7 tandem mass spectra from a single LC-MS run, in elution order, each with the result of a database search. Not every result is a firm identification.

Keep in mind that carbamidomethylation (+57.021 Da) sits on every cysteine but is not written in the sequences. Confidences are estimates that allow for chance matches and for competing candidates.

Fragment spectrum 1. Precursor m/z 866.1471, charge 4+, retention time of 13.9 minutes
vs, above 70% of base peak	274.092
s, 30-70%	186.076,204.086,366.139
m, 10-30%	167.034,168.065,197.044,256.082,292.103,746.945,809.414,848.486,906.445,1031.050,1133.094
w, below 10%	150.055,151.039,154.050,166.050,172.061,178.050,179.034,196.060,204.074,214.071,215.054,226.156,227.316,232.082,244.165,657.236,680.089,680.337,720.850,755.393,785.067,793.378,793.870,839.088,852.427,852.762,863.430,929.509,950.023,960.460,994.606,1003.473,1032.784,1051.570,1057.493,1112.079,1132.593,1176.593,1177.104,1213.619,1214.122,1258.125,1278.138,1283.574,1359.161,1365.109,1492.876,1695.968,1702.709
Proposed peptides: no confident match

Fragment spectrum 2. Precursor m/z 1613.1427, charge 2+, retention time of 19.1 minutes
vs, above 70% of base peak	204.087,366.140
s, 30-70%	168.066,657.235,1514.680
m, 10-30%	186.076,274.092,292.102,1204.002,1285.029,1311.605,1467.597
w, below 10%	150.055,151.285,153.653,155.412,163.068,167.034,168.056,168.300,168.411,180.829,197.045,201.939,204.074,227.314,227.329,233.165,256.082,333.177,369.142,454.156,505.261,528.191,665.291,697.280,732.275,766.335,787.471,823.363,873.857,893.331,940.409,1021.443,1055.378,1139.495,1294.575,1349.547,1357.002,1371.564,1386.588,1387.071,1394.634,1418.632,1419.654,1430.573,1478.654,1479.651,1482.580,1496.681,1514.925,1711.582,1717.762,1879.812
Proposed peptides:
- FLNN[+1913.6770]GTCTAEGK (90%)
Error: +0.4 ppm | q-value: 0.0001 | Order taken from the database: F1-N4, T8-A9, E10-K12
What each peak is:
m/z 168.066: oxonium HexNAc-2H2O
m/z 186.076: oxonium HexNAc-H2O
m/z 204.087: oxonium HexNAc
m/z 233.165: a2
m/z 274.092: oxonium NeuAc-H2O
m/z 292.102: oxonium NeuAc
m/z 333.177: y3
m/z 366.140: oxonium HexHexNAc
m/z 505.261: y5
m/z 528.191: oxonium Hex2HexNAc
m/z 657.235: oxonium HexHexNAcNeuAc
m/z 665.291: y6
m/z 766.335: y7
m/z 823.363: y8
m/z 940.409: Y3^2+
m/z 1021.443: Y4^2+
m/z 1311.605: Y0
m/z 1514.680: Y1
m/z 1717.762: Y2
m/z 1879.812: Y3

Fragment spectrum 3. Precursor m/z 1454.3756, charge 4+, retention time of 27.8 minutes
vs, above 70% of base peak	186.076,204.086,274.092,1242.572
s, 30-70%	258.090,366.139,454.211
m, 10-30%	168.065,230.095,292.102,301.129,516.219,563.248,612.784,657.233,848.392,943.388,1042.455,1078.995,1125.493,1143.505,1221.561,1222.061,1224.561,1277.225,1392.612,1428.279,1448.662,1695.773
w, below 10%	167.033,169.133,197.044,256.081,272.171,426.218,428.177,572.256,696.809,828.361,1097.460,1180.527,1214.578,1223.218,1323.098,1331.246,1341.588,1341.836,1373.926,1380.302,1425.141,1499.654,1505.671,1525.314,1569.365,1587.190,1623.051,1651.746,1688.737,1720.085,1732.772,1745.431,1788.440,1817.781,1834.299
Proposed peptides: no reliable match

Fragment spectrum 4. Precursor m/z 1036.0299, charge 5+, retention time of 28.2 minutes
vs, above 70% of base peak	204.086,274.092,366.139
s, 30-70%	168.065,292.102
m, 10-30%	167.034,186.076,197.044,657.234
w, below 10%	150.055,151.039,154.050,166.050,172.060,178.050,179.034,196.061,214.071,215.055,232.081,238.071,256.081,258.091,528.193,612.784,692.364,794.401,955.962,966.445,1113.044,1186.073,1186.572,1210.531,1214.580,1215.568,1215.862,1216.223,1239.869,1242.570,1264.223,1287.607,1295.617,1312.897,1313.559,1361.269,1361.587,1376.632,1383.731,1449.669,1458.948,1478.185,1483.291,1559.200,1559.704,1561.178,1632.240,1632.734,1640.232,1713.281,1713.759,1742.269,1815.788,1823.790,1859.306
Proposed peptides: unidentified

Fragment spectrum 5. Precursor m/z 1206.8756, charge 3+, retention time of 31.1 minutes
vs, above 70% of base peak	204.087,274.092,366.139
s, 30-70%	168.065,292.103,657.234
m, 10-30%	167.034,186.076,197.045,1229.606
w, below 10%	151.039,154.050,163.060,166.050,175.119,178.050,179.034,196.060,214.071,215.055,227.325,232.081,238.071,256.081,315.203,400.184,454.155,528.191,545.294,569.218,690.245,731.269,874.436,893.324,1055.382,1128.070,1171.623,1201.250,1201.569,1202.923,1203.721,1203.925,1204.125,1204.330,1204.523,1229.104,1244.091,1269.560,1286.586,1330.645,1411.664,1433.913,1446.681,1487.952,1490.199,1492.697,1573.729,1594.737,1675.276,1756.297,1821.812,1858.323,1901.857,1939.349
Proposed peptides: unknown

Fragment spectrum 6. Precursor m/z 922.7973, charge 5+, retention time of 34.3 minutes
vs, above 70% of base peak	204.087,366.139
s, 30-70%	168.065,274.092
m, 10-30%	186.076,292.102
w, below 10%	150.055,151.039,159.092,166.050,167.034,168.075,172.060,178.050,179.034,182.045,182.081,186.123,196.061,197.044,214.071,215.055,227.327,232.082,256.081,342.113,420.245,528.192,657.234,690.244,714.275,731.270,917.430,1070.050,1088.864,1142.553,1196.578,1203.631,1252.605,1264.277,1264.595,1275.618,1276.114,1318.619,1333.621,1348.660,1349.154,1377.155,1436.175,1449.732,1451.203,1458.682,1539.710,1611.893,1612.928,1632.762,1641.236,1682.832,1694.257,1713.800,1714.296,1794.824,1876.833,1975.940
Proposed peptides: not identified

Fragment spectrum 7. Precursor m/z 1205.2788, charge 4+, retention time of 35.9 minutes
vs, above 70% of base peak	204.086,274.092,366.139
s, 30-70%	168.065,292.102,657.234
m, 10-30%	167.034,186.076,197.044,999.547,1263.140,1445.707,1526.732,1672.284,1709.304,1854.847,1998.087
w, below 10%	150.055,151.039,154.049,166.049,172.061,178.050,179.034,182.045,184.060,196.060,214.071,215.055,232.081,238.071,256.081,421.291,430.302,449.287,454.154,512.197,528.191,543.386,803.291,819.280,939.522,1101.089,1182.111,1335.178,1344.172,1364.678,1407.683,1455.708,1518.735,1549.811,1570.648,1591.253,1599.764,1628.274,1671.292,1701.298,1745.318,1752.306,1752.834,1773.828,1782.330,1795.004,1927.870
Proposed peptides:
- VVLHPNYSQVDIGLIK, glycosylated (about 3023 Da of glycan, composition uncertain) (90%)
What each peak is:
m/z 168.065: oxonium HexNAc-2H2O
m/z 186.076: oxonium HexNAc-H2O
m/z 204.086: oxonium HexNAc
m/z 274.092: oxonium NeuAc-H2O
m/z 292.102: oxonium NeuAc
m/z 366.139: oxonium HexHexNAc
m/z 421.291: a4
m/z 430.302: y4
m/z 449.287: b4
m/z 528.191: oxonium Hex2HexNAc
m/z 543.386: y5
m/z 657.234: oxonium HexHexNAcNeuAc
m/z 999.547: Y1^2+
m/z 1101.089: Y2^2+
m/z 1182.111: Y3^2+
m/z 1263.140: Y4^2+
m/z 1344.172: Y5^2+
m/z 1795.004: Y0
m/z 1998.087: Y1

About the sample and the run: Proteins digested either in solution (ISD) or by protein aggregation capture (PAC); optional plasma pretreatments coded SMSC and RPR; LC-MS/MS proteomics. Conditions of this sample: material: plasma. For digestion, trypsin was used. The peptide ions were fragmented by HCD.